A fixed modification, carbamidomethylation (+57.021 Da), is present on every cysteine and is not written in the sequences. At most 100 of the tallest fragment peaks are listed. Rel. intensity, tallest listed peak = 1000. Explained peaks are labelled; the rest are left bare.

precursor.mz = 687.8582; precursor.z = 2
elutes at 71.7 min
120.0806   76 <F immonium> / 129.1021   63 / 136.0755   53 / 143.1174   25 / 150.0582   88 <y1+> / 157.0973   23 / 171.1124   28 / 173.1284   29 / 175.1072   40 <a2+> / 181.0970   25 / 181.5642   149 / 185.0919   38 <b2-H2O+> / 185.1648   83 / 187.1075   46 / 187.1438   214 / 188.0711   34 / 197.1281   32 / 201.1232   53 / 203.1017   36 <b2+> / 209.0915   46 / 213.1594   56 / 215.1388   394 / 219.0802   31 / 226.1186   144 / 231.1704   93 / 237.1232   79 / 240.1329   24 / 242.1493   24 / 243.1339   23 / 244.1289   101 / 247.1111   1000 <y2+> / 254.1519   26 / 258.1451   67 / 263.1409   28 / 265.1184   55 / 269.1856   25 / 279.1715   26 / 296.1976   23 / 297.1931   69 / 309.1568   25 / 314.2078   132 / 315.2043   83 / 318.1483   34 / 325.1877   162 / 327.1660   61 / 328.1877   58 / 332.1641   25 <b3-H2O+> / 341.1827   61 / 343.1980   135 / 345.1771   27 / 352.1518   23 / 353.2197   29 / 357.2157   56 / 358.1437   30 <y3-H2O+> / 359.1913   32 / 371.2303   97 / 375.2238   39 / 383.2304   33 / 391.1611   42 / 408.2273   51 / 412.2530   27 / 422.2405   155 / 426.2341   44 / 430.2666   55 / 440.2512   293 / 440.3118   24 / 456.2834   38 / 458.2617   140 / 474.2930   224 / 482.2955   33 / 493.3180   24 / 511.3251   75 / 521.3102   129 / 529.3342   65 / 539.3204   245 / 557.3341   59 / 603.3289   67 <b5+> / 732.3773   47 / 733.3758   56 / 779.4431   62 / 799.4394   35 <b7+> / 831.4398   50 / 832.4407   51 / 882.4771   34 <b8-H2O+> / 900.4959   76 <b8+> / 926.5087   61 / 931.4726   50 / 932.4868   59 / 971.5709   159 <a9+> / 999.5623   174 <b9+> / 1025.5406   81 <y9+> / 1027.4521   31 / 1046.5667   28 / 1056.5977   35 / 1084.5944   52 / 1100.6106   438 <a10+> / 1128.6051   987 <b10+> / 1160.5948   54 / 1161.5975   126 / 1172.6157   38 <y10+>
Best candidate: TTFPRPVTVEPM
Posterior probability: 99%
Modifications: none
Theoretical neutral mass: 1373.7013 Da
Precursor error: +0.4 ppm
Backbone bonds with an ion: 8 of 11
Protein: Non-POU domain-containing octamer-binding protein (NONO, Q15233)
Protein positions: 216-227
Organism: Homo sapiens
Cleavage: one end was not made by the enzyme

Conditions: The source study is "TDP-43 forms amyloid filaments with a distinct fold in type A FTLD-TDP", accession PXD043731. Species: Homo sapiens. Protein cleavage by chymotrypsin. The instrument in this experiment was Orbitrap Eclipse; ions were fragmented by HCD.